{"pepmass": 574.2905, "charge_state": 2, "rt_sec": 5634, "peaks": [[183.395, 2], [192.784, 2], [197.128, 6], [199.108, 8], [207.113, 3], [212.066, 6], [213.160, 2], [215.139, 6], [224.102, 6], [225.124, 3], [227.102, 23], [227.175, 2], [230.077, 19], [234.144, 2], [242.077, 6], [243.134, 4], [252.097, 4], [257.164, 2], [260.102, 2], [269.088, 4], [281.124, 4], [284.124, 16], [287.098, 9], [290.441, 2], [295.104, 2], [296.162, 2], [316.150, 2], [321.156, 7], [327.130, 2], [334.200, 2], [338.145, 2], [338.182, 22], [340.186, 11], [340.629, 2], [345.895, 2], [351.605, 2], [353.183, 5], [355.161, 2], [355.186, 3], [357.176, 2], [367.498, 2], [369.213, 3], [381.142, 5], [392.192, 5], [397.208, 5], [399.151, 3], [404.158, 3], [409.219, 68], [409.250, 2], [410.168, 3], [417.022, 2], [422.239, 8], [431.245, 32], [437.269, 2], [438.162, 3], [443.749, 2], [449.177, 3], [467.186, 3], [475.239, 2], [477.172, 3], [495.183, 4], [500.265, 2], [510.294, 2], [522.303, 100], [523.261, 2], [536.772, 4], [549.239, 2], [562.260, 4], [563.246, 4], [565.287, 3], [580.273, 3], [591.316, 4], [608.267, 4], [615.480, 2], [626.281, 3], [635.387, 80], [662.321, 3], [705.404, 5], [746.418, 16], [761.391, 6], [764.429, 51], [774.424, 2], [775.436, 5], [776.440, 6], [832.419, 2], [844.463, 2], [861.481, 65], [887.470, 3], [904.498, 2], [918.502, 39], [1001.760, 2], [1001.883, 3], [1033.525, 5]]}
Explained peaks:
mz,ion
338.182,y2
409.219,y3
522.303,y4
635.387,y5
764.429,y6
861.481,y7
431.245,y7^2+
918.502,y8
1033.525,y9
230.077,b3
287.098,b4
626.281,b7
321.156,y2-NH3
392.192,y3-NH3
746.418,y6-H2O
844.463,y7-NH3
422.239,y7-H2O^2+
536.772,y10-H2O^2+
212.066,b3-H2O
269.088,b4-H2O
495.183,b6-H2O
608.267,b7-H2O
565.287,precursor-H2O^2+
199.108,int. PE-CO
215.139,int. EL-CO
225.124,int. EL-H2O
227.102,int. PE
227.175,int. LL
243.134,int. EL
284.124,int. GPE
327.130,int. GDGP
340.186,int. PEL
397.208,int. GPEL
399.151,int. DGPE
Candidate sequences:
1. GGDGPELLAYR [secure]
Monoisotopic mass: 1146.5669 Da; Error: -0.4 ppm; Cleavages seen: 8 of 10; Source protein: Uncharacterized protein (CT0912, Q8KDY2); Location: 151-161; Measured neutral mass: 1146.566 Da; Stretches of unproven order: Y10-R11

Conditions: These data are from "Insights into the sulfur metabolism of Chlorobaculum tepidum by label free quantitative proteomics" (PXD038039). The sample material stems from Chlorobaculum tepidum TLS. Recorded for this sample: material: whole cell lysate; time: 20 hours post incubation. Digestion of the proteins employed trypsin. The peptide ions were fragmented by HCD.